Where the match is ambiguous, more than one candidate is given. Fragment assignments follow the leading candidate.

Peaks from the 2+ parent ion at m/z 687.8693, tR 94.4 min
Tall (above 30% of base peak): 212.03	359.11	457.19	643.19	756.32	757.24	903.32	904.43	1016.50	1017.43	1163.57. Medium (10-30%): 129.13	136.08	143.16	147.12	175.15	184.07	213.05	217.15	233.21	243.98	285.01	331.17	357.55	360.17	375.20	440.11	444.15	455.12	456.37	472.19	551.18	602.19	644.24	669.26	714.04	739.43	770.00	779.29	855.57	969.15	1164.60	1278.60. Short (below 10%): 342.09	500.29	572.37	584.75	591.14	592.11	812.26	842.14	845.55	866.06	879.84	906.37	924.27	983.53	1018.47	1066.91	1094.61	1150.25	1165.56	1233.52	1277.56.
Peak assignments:
y1 175.15
y3 360.17
y4 457.19
y5 643.19
y6 756.32
y7 903.32
y8 1016.50
y9 1163.57
y10 1277.56
b2 212.03
b3 359.11
b4 472.19
y4-NH3 440.11
b4-NH3 455.12
b5-NH3 602.19
a2 184.07
a3 331.17
a4 444.15
b3-NH3 or y3-H2O 342.09
y7 iso1 904.43
y9 iso1 1164.60
Best hit: PNFLFLWPNAR
Match confidence: very high, 99%
Modifications: none
Calculated monoisotopic mass: 1373.7244 Da
Cleavages seen: 9 of 10
Neutral mass: 1373.724 Da

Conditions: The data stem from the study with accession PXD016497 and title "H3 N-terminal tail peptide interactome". The sample was taken from Xenopus laevis. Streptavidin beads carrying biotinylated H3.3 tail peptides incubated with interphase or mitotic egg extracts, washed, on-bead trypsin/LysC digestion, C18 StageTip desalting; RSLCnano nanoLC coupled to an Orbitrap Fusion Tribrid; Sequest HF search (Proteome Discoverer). Recorded for this sample: material: egg extract; extract: biotinylated H3.3 N-terminal tail peptide pull-down, streptavidin beads. The digest was prepared with trypsin. Tandem mass spectra were obtained by HCD. Expect fragment mass errors of up to 0.5 m/z.